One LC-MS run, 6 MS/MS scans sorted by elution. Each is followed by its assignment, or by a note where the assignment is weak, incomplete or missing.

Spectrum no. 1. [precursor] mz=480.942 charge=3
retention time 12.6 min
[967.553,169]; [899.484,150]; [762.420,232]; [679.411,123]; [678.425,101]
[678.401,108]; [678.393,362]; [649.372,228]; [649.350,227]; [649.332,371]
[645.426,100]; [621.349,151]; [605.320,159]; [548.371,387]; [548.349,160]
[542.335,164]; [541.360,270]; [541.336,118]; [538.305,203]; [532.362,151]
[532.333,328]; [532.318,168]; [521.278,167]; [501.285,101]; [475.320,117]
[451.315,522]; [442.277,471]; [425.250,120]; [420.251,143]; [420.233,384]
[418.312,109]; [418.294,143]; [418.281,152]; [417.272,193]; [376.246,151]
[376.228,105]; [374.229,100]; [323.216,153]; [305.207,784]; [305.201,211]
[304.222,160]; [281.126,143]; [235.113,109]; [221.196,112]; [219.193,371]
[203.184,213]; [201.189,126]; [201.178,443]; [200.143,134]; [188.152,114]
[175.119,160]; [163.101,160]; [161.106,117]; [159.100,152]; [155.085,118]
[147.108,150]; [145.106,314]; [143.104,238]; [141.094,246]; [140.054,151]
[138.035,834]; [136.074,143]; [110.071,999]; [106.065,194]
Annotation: y1 (175.119), y4 (442.277), y5 (541.336), y6 (678.401), b1 (420.233), b2 (521.278), b3 (649.350), b4 (762.420), b5 (899.484), y4-NH3 (425.250), a3 (621.349), Imm-H (110.071), y5 iso1 (542.335), y6 iso1 (679.411)
Ranking:
* (+304.21)-DTQIHVGPLR at M+1, 0.90

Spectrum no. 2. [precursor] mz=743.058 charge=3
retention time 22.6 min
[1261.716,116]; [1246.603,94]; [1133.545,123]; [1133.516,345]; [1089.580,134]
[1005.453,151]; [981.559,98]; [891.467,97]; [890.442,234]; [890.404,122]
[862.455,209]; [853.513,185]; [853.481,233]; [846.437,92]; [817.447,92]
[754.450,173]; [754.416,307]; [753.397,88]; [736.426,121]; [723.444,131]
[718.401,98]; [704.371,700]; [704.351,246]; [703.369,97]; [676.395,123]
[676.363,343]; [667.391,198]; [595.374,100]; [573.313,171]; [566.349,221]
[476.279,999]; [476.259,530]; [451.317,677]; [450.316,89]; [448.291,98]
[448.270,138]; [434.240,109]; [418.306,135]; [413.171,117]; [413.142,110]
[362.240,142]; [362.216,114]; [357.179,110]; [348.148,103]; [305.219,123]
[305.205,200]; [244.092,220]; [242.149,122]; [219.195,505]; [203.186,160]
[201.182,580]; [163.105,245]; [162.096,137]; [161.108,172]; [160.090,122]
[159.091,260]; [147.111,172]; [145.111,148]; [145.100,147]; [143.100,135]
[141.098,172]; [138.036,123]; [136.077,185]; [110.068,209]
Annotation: y1 (451.317), y2 (566.349), y3 (667.391), y4 (754.416), y5 (853.481), y6 (981.559), b1 (362.240), b2 (476.279), b4 (704.371), b5 (890.442), b7 (1133.545), b8 (1246.603), y4-H2O (736.426), y10-H2O 2+ (753.397), a2 (448.291), a5 (862.455), int N(+0.98)QL (357.179), Imm-W (159.091)
Ranking:
* (+304.21)-GNPMWN(+0.98)QLQVSTDK(+304.21), 0.70
* (+304.21)-GNPMWNQ(+0.98)LQVSTDK(+304.21), 0.30

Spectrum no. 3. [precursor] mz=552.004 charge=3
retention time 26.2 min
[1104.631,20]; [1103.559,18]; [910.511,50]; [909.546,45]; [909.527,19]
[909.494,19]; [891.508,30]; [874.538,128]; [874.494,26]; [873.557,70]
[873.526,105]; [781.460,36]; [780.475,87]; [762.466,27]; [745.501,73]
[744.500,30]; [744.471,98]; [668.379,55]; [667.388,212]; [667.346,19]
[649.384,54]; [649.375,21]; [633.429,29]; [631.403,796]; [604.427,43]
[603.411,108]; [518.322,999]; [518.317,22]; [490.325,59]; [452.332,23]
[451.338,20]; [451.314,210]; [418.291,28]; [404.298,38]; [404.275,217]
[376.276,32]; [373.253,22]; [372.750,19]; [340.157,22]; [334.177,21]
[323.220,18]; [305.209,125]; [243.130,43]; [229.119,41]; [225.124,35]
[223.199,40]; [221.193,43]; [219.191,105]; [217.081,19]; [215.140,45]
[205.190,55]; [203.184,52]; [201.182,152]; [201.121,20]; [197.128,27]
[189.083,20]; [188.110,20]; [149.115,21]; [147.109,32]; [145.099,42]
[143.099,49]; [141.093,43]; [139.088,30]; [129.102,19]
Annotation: y1 (451.314), y3 (667.388), y4 (780.475), y5 (909.527), b1 (404.275), b2 (518.322), b3 (631.403), b4 (744.500), b5 (873.526), y3-H2O (649.384), y4-H2O (762.466), y5-H2O (891.508), a1 (376.276), a2 (490.325), a3 (603.411), int LD-CO (201.121), int IE-CO (215.140), int DT (217.081), int LD (229.119), int IE (243.130), whole tag (305.209), b4 iso1 (745.501), b5 iso1 (874.538)
Ranking:
* (+304.21)-VNIIELDTK(+304.21) at M+1, 0.99

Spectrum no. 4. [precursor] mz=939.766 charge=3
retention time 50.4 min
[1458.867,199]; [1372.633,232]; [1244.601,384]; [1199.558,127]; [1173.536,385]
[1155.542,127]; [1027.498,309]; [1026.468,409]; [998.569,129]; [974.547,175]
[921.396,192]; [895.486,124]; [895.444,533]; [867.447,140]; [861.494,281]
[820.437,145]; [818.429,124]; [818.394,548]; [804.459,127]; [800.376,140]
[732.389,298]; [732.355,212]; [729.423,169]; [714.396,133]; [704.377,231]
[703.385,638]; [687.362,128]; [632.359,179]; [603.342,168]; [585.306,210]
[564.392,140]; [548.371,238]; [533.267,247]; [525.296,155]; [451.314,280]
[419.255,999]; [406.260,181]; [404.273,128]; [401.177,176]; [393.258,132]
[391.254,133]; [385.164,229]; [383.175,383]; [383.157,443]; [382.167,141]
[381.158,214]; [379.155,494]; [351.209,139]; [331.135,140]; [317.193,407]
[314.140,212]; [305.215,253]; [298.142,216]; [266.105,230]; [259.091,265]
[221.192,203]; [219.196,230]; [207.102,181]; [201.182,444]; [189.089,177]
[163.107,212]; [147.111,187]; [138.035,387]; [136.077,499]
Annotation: y6 (800.376), b4 (820.437), b19 2+ (1244.601), Imm-Y (136.077), whole tag (305.215)
Ranking:
* (+304.21)-LSWEAEQVGSYTSNC(+57.02)DISRM(+15.99)Y at M+1, 0.35

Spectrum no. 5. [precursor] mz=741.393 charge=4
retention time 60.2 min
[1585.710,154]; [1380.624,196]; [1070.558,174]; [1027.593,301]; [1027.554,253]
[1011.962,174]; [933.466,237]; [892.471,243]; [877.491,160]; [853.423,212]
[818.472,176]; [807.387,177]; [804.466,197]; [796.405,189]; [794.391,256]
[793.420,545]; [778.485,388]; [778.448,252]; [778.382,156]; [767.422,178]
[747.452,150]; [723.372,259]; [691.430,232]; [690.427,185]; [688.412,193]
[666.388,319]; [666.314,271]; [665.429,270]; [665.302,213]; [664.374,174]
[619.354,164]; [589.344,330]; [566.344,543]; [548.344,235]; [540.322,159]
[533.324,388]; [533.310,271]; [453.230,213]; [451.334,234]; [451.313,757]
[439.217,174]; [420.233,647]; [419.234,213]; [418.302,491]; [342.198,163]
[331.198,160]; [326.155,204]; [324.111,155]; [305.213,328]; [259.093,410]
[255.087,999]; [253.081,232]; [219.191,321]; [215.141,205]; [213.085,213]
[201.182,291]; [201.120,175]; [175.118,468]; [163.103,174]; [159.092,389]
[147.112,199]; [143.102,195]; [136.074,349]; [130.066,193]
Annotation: y1 (451.313), y2 (566.344), y4 (778.485), b1 (418.302), b3 (664.374), b4 (793.420), b5 (892.471), b9 (1380.624), y2-H2O (548.344), whole tag (305.213)
Ranking:
* (+304.21)-LMDEVEN(+0.98)EDLVFTLETIVDK(+304.21) at M+1, 0.60
* (+304.21)-LMDEVENEDLVFTLETIVDK(+304.21) at M+2, 0.25

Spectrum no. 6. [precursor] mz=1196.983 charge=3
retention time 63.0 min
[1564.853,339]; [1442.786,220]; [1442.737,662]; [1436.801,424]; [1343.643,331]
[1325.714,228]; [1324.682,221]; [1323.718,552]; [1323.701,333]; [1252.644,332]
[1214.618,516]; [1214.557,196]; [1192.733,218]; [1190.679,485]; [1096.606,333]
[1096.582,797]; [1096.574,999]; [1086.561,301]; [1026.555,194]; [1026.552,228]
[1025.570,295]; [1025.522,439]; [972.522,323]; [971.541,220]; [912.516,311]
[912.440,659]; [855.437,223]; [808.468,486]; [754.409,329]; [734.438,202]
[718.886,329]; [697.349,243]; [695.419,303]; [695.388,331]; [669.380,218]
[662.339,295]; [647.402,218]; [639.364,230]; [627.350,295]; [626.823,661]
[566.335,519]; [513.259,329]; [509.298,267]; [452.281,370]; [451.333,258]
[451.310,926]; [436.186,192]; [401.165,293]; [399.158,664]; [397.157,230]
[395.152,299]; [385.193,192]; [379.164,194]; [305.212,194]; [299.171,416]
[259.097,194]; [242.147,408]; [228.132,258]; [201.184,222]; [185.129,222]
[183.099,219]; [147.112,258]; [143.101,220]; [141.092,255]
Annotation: y1 (451.310), y2 (566.335), y3 (695.388), y4 (808.468), y5 (971.541), y6 (1086.561), y8 (1214.618), y9 (1343.643), y10 (1442.737), b1 (452.281), b2 (509.298), b6 (855.437), b7 (912.440), b8 (1025.522), b9 (1096.574), b11 (1252.644), b12 (1323.701), b13 (1436.801), b15 (1564.853), int AVG (228.132), int AVGA (299.171), whole tag (305.212)
Ranking:
* (+304.21)-FGGMGTGLAVGALAGAVGGIALVEGADYLEDK(+304.21) at M+1, 0.99

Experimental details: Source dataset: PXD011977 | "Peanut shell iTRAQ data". The specimen is from Arachis hypogaea. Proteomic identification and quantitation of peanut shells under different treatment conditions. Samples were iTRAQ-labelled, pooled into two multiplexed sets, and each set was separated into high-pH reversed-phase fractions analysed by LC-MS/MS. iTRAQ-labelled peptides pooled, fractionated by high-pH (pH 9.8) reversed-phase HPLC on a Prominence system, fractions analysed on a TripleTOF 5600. Sample details: run type: fraction series; material: shell; extract: high-pH reversed-phase peptide fraction; itraq channels: mixed treatment conditions. enzyme=trypsin. Instrument for these spectra: TripleTOF 5600.